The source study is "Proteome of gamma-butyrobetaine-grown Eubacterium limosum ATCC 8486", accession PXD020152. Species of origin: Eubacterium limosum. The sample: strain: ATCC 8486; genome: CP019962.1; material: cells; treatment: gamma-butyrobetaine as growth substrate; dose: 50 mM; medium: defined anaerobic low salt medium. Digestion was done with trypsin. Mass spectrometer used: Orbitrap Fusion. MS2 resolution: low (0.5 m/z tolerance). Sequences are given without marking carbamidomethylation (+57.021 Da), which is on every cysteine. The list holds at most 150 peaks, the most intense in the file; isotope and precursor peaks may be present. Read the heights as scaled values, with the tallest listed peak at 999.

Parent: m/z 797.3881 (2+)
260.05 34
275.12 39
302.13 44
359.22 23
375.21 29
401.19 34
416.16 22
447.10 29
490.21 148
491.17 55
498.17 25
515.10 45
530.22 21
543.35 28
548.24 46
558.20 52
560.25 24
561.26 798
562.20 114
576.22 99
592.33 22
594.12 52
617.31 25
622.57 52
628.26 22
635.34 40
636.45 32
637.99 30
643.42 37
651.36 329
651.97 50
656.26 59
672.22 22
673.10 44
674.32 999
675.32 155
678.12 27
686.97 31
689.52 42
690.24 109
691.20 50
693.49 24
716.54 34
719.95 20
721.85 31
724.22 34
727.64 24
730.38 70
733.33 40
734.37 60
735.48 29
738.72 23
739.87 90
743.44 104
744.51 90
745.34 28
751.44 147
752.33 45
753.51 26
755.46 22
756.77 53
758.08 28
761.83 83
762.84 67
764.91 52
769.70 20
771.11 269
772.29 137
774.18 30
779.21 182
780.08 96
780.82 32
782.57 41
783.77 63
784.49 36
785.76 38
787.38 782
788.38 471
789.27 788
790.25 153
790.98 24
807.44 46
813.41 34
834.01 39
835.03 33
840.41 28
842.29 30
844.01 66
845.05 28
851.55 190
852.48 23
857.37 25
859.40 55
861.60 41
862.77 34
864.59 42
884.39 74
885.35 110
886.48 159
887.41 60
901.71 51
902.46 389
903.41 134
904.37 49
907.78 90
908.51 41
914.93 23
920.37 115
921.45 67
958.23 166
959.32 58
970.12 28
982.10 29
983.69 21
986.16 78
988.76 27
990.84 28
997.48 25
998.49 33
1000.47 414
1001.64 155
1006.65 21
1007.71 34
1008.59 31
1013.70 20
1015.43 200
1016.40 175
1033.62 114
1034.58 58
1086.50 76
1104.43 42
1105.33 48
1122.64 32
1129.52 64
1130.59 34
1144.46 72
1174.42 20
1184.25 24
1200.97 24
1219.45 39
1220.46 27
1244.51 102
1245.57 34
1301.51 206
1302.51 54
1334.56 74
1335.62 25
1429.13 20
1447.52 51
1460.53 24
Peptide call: EYGN[+0.9840]ENVIIADDIK, probability 95%
Theoretical neutral mass: 1592.7570 Da
Cleavages seen: 11 of 13
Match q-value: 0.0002
Residues the ladder does not order: E1-Y2, I13-K14
Peak assignments: 674.32 = y6, 561.26 = y5, 787.38 = y7, 1000.47 = y9, 651.36 = y12(2+), 1301.51 = y12, 1015.43 = b9-H2O, 886.48 = y8, 1001.64 = y9 iso1, 675.32 = y6 iso1, 490.21 = y4, 920.37 = b8, 562.20 = y5 iso1, 690.24 = b6-H2O, 1244.51 = y11, 576.22 = b5-H2O, 1086.50 = b10-H2O, 1334.56 = b12, 921.45 = b8 iso1, 1129.52 = y10, 887.41 = y8 iso1, 491.17 = y4 iso1, 1302.51 = y12 iso1, 594.12 = b5, 1104.43 = b10, 275.12 = b2-H2O, 1219.45 = b11, 1130.59 = y10 iso1, 1245.57 = y11 iso1, 447.10 = b4-H2O, 375.21 = y3, 1220.46 = b11 iso1, 1335.62 = b12 iso1